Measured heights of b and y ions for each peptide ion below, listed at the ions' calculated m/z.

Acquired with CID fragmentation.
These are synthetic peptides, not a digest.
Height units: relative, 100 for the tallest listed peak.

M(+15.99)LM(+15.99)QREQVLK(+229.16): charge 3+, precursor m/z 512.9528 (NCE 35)
245.184 2.6 y2++
261.127 10.3 b2
346.665 5.1 b5++
358.747 2.6 y4++
376.276 61.5 y1
408.162 7.7 b3
411.186 10.3 b6++
423.268 7.7 y5++
475.215 79.5 b7++
489.360 100.0 y2
501.319 35.9 y6++
524.749 74.4 b8++
536.221 5.1 b4
565.348 30.8 y7++
581.291 35.9 b9++
588.428 28.2 y3
638.866 35.9 y8++
692.322 5.1 b5
695.408 7.7 y9++
716.487 5.1 y4
821.364 5.1 b6
949.423 2.6 b7

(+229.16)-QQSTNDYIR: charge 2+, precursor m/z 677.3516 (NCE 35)
288.203 1.0 y2
358.229 12.0 b1
434.712 5.0 y7++
451.266 73.0 y3
486.287 11.0 b2
566.293 2.0 y4
573.319 6.0 b3
781.384 4.0 y6
788.410 6.0 b5
868.416 13.0 y7
903.437 100.0 b6
996.474 14.0 y8
1066.500 21.0 b7
1179.584 16.0 b8

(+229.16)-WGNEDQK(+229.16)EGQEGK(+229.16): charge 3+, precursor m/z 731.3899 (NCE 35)
376.276 2.0 y1
416.250 7.0 b1
433.297 21.0 y2
473.271 2.0 b2
562.340 10.0 y3
587.314 5.0 b3
617.364 8.0 y7++
658.854 10.0 b7++
681.393 100.0 y8++
690.398 4.0 y4
716.357 12.0 b4
723.375 11.0 b8++
738.907 6.0 y9++
747.420 25.0 y5
751.886 7.0 b9++
803.428 4.0 y10++
815.915 16.0 b10++
831.383 79.0 b5
860.449 5.0 y11++
876.462 8.0 y6
880.436 35.0 b11++
888.960 35.0 y12++
908.947 5.0 b12++
959.442 4.0 b6

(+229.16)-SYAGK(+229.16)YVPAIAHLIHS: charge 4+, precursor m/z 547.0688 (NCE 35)
243.109 3.0 y2
303.672 6.0 y5++
339.190 4.0 y6++
353.210 2.0 y10+++
356.193 3.0 y3
395.732 3.0 y7++
431.251 1.0 y8++
469.277 6.0 y4
479.777 16.0 y9++
480.266 17.0 b2
483.295 47.0 b5++
526.650 5.0 y12+++
529.311 8.0 y10++
551.303 5.0 b3
564.826 80.0 b6++
572.999 17.0 b12+++
606.336 12.0 y5
608.324 2.0 b4
610.843 35.0 y11++
614.361 100.0 b7++
623.691 1.0 y15+++
648.389 30.0 b14+++
662.887 1.0 b8++
677.373 17.0 y6
694.075 15.0 b15+++
698.405 51.0 b9++
754.948 20.0 b10++
790.457 30.0 y7
853.501 3.0 y14++
861.494 3.0 y8
958.547 18.0 y9
972.080 1.0 b14++

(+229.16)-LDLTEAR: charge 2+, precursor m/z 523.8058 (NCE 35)
175.119 8.0 y1
246.156 83.0 y2
343.254 6.0 b1
458.281 51.0 b2
476.246 2.0 y4
571.365 8.0 b3
589.330 44.0 y5
672.413 12.0 b4
704.357 9.0 y6
801.456 100.0 b5
872.493 13.0 b6

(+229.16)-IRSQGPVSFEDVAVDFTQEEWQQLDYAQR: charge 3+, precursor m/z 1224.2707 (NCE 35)
374.215 2.9 y3
434.764 1.5 b6++
447.227 1.5 y7++
484.298 2.9 b7++
499.355 1.5 b2
527.814 4.4 b8++
537.278 26.5 y4
586.387 2.9 b3
601.348 2.9 b9++
652.305 14.7 y5
665.869 8.8 b10++
668.818 1.5 y10++
714.446 7.4 b4
723.383 100.0 b11++
733.339 1.5 y11++
765.389 14.7 y6
771.467 4.4 b5
772.917 17.7 b12++
797.368 13.2 y12++
808.436 45.6 b13++
847.892 2.9 y13++
857.970 25.0 b14++
868.520 4.4 b6
893.448 23.5 y7
915.483 75.0 b15++
921.426 2.9 y14++
967.589 14.7 b7
978.940 2.9 y15++
989.018 14.7 b16++
1021.506 22.1 y8
1028.474 5.9 y16++
1039.541 16.2 b17++
1054.621 4.4 b8
1063.993 2.9 y17++
1103.571 23.5 b18++
1113.527 2.9 y18++
1168.092 41.2 b19++
1171.040 50.0 y19++
1201.689 20.6 b9
1207.585 38.2 y9
1232.613 16.2 b20++
1235.562 1.5 y20++
1309.096 2.9 y21++
1325.653 16.2 b21++
1330.732 10.3 b10
1336.628 22.1 y10
1352.612 2.9 y22++
1389.682 44.1 b22++
1445.759 22.1 b11
1450.672 5.9 y24++
1453.712 35.3 b23++
1465.671 25.0 y11
1479.183 4.4 y25++
1510.254 16.2 b24++
1543.212 4.4 y26++
1544.827 11.8 b12
1567.767 92.6 b25++
1586.728 2.9 y27++
1593.729 16.2 y12
1615.864 11.8 b13
1649.299 16.2 b26++
1664.779 5.9 y28++
1684.817 14.7 b27++
1694.777 17.7 y13
1714.932 10.3 b14
1748.847 20.6 b28++
1829.959 14.7 b15
1841.845 30.9 y14
1956.872 19.1 y15
1977.028 4.4 b16

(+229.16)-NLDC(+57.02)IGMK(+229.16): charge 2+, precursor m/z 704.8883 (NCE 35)
344.213 20.0 b1
376.276 28.0 y1
457.297 16.0 b2
507.316 7.0 y2
533.285 4.0 y7++
564.338 37.0 y3
572.324 100.0 b3
677.422 25.0 y4
732.355 16.0 b4
837.452 80.0 y5
845.439 17.0 b5
902.460 8.0 b6
952.479 24.0 y6
1033.501 16.0 b7
1065.563 14.0 y7

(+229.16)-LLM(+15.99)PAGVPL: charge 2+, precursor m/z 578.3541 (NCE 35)
229.155 56.0 y2
456.338 2.0 b2
553.334 3.0 y6
603.374 3.0 b3
771.464 1.0 b5
828.485 3.0 b6
927.553 100.0 b7

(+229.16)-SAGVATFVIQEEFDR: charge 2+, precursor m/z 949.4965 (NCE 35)
290.146 2.0 y2
317.202 19.0 b1
388.239 27.0 b2
437.214 24.0 y3
445.261 62.0 b3
518.259 2.0 y8++
544.329 85.0 b4
566.257 35.0 y4
591.793 1.0 y9++
615.366 61.0 b5
642.317 1.0 y10++
677.836 6.0 y11++
695.299 11.0 y5
716.414 42.0 b6
727.370 3.0 y12++
791.399 2.0 y14++
823.358 28.0 y6
863.482 53.0 b7
936.442 46.0 y7
962.551 64.0 b8
1035.510 37.0 y8
1075.635 57.0 b9
1182.579 42.0 y9
1203.693 28.0 b10
1283.627 69.0 y10
1332.736 28.0 b11
1354.664 100.0 y11
1453.732 13.0 y12
1461.779 29.0 b12
1510.754 37.0 y13
1581.791 30.0 y14
1608.847 4.0 b13
1723.874 71.0 b14

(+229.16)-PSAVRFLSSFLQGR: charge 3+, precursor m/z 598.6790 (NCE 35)
175.119 4.4 y1
232.140 4.4 y2
327.223 2.2 b1
360.199 8.9 y3
370.734 37.8 b5++
414.255 13.3 b2
444.269 11.1 b6++
454.253 2.2 y8++
473.283 20.0 y4
485.292 44.4 b3
500.811 15.6 b7++
527.788 8.9 y9++
544.327 13.3 b8++
584.361 42.2 b4
587.843 26.7 b9++
605.838 2.2 y10++
620.352 24.4 y5
655.372 6.7 y11++
661.377 100.0 b10++
690.891 8.9 y12++
707.383 37.8 y6
717.919 88.9 b11++
734.407 20.0 y13++
740.462 6.7 b5
781.948 73.3 b12++
794.416 68.9 y7
810.459 75.5 b13++
907.500 22.2 y8
1054.568 31.1 y9
1321.747 2.2 b10
1434.831 2.2 b11